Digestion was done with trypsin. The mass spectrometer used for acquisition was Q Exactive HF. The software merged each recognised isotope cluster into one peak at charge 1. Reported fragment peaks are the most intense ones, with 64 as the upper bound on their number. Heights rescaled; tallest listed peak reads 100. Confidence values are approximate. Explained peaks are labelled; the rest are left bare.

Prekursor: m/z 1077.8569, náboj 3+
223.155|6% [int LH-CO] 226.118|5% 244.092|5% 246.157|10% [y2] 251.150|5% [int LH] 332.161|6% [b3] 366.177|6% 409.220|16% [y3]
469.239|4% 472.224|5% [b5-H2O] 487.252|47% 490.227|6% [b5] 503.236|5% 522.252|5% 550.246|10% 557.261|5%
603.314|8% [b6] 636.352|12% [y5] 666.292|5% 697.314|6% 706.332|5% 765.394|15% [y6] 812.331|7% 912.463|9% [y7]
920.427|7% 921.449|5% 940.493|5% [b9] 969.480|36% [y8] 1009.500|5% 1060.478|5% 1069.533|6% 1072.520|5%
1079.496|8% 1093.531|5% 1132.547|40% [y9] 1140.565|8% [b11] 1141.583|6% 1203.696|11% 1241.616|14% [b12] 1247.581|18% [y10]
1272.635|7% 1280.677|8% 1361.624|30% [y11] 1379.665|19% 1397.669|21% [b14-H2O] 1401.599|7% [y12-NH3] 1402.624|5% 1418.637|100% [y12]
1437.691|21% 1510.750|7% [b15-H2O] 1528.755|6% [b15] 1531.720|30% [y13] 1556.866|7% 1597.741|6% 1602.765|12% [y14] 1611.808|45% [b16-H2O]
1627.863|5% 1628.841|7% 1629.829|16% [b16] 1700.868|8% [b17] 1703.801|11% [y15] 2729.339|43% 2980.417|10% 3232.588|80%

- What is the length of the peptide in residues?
  Peptide length = 30 residues.

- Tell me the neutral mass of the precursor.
  3230.549 Da, from (m/z − 1.00728) × 3.

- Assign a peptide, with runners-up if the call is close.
  #1 PAYSAISLHAETSSLTAIGNDYGFEQVYAR: 98%